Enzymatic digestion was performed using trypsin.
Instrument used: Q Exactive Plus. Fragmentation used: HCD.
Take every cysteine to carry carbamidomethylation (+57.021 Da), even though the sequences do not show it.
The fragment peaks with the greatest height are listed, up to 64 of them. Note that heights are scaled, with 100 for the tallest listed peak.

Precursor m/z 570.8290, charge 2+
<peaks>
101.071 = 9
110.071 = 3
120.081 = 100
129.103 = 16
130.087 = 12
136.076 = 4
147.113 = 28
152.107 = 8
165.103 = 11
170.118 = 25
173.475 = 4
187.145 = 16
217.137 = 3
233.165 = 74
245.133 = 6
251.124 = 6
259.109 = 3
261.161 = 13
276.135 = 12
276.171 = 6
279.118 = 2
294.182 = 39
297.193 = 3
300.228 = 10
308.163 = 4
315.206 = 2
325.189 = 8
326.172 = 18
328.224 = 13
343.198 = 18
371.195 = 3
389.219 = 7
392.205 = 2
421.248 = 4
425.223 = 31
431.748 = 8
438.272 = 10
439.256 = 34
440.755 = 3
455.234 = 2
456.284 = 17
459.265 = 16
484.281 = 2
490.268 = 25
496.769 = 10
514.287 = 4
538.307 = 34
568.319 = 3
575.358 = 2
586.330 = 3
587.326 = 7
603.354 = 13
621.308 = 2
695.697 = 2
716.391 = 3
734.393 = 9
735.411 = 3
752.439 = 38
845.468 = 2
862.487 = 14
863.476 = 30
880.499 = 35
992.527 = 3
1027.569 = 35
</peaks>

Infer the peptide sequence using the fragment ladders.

Given a precursor m/z of 570.8290 and a charge of 2+, the neutral mass equals 1139.643 Da.

y series read C-terminus first; origin at water plus a proton (19.018):
y1 147.113: +128.095 = K
y2 294.182: +147.069 = F
y3 425.223: +131.041 = M
y4 538.307: +113.084 = L/I
y? 752.439: +214.132 = a gap that may be L/I + T (this step gives no order)
y? 880.499: +128.060 = Q
y? 1027.569: +147.070 = F
Mass difference, last y ion to MH+: 113.08 = L/I

b series | from N-terminus | start H+ (1.007):
b2 261.161: +260.154 = a gap that may be F + L/I (this step gives no order)
b3 389.219: +128.058 = Q
b? 603.354: +214.135 = a gap that may be L/I + T (this step gives no order)

These steps get as far as LFQ[214.135 Da]LMFK, leaving the gaps open. L stands for leucine or isoleucine, which have the same mass.

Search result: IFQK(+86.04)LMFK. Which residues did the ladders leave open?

214.135: K(+86.04), 214.132 by calculation
Total: 1139.641 Da calculated, 1139.643 Da from the precursor.

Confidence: fairly confident
What each peak is:
Imm-F: 120.081
a2: 233.165
y2: 294.182
y5: 752.439
y6: 880.499
y7: 1027.569
y4: 538.307
y3: 425.223
y6-NH3: 863.476
y1: 147.113
FQK(+86.04) internal: 490.268
QK(+86.04) internal: 343.198
QK(+86.04)L internal: 456.284
y1-H2O: 129.103
K(+86.04)LM internal: 459.265
b4: 603.354
K(+86.04)L internal: 328.224
b2: 261.161
y1-NH3: 130.087
FQ internal: 276.135
K(+86.04)L-CO internal: 300.228
Imm-Q: 101.071
QK(+86.04)LM internal: 587.326
b3: 389.219
MF-CO internal: 251.124
y2-H2O: 276.171
LM internal: 245.133
y7++: 514.287
LM-CO internal: 217.137
y5-NH3: 735.411
b4-NH3: 586.330
y6++: 440.755
MF internal: 279.118
a4: 575.358